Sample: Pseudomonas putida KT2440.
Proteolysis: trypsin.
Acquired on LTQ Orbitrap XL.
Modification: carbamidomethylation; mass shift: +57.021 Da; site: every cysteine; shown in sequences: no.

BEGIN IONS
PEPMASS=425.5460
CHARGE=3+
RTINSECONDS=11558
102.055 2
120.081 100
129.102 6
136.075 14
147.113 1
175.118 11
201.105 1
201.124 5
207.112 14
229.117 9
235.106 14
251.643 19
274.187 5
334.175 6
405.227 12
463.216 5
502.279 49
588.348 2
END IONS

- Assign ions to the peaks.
  175.118 y1 +R | 274.187 y2 +V | 405.227 y3 +M | 502.279 y4 +P | 251.643 y4(2+) | 235.106 b2 +SF | 334.175 b3 +V | 463.216 b4 +E | 207.112 a2 | 201.124 internal VE-28 | 229.117 internal VE | 102.055 immonium E | 120.081 immonium F | 136.075 immonium Y

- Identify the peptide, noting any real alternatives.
  * SFVEYFPMVR (prob. 0.99)

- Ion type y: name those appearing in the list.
  y1, y2, y3 and y4.

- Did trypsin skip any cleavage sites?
  There are none.

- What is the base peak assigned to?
  m/z 120.081 is assigned as immonium F, that is, the immonium ion of phenylalanine.

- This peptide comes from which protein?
  Lipoprotein (PP_1970, Q88LG3), residues 83 to 92.